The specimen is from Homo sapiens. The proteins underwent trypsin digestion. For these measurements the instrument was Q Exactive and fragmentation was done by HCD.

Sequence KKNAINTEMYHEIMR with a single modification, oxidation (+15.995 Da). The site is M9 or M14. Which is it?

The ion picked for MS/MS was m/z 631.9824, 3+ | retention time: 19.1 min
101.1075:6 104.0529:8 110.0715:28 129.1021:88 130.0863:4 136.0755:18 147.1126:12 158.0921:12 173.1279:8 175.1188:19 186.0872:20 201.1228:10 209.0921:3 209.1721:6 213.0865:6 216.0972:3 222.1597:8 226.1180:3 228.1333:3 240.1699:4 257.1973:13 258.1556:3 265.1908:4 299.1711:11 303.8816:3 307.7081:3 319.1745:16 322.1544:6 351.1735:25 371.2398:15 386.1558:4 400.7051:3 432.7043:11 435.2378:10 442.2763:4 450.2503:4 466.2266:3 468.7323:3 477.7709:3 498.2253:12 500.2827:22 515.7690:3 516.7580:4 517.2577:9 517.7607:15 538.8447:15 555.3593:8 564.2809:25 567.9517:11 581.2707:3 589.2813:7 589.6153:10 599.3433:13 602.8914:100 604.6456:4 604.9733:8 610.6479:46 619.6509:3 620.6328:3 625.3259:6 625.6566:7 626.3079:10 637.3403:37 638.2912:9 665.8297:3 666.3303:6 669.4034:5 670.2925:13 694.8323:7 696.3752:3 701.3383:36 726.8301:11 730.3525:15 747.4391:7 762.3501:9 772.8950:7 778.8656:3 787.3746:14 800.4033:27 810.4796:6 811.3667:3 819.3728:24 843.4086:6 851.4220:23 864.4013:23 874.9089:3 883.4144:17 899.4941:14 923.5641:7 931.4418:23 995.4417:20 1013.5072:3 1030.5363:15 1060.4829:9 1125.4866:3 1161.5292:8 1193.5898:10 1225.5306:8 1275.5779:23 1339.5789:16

Assigned site M14: KKNAINTEMYHEIM[Oxidation]R. The observation of y5++ at 351.1735, y4 at 564.2809 and y5 at 701.3383 is consistent with M14 and inconsistent with M9.

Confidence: 99%
Annotated peaks:
101.1075	a1
104.0529	immonium M
110.0715	immonium H
129.1021	b2++
136.0755	immonium Y
158.0921	y1-NH3
175.1188	y1
186.0872	int NA
216.0972	int NT
228.1333	int IN
240.1699	b2-NH3
257.1973	b2
258.1556	y2-CH4SO
299.1711	int NAI
319.1745	y5-CH4SO++
322.1544	y2
351.1735	y5++
371.2398	b3
400.7051	y6-CH4SO++
432.7043	y6++
435.2378	y3
442.2763	b4
450.2503	b8++
466.2266	y7-CH4SO++
498.2253	y7++
500.2827	y4-CH4SO
515.7690	b9++
555.3593	b5
564.2809	y4
589.2813	y14+++
589.6153	y14+++ isotope
610.6479	precursor-CH4SO+++
626.3079	precursor-NH3+++
637.3403	y5-CH4SO
638.2912	y10-CH4SO++
665.8297	b11++
669.4034	b6
670.2925	y10++
694.8323	y11-CH4SO++
701.3383	y5
726.8301	y11++
730.3525	b12++
762.3501	y12++
787.3746	y13-CH4SO++
800.4033	y6-CH4SO
819.3728	y13++
851.4220	y14-CH4SO++
864.4013	y6
874.9089	y14-NH3++
883.4144	y14++
899.4941	b8
931.4418	y7-CH4SO
995.4417	y7
1013.5072	b9-NH3
1030.5363	b9
1060.4829	y8-CH4SO
1161.5292	y9-CH4SO
1193.5898	b10
1225.5306	y9
1275.5779	y10-CH4SO
1339.5789	y10